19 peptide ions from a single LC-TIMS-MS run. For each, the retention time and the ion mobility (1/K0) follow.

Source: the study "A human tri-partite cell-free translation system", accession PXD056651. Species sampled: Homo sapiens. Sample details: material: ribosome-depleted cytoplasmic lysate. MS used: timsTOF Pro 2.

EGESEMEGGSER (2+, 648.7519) RT 12.1 min; 1/K0 = 0.875
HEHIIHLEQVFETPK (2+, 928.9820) RT 56.0 min; 1/K0 = 1.176
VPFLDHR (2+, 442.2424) RT 40.4 min; 1/K0 = 0.762
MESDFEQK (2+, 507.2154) RT 19.5 min; 1/K0 = 0.832
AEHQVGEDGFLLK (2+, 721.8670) RT 50.0 min; 1/K0 = 0.996
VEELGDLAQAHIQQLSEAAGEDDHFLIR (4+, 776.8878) RT 93.0 min; 1/K0 = 1.002
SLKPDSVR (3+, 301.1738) RT 13.3 min; 1/K0 = 0.684
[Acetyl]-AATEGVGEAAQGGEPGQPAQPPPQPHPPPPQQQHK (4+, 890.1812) RT 46.6 min; 1/K0 = 0.971
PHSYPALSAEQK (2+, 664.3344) RT 24.1 min; 1/K0 = 0.937
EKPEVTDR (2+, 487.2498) RT 9.3 min; 1/K0 = 0.800
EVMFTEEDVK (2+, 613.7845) RT 50.4 min; 1/K0 = 0.906
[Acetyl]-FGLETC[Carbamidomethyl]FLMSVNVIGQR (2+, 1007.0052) RT 96.7 min; 1/K0 = 1.164
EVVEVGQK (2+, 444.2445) RT 19.9 min; 1/K0 = 0.778
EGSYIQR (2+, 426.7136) RT 16.0 min; 1/K0 = 0.764
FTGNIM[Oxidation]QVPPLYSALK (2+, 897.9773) RT 85.1 min; 1/K0 = 1.102
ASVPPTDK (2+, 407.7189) RT 13.3 min; 1/K0 = 0.731
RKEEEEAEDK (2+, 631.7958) RT 3.0 min; 1/K0 = 0.878
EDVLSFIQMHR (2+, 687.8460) RT 80.8 min; 1/K0 = 0.994
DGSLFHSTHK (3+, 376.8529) RT 15.0 min; 1/K0 = 0.671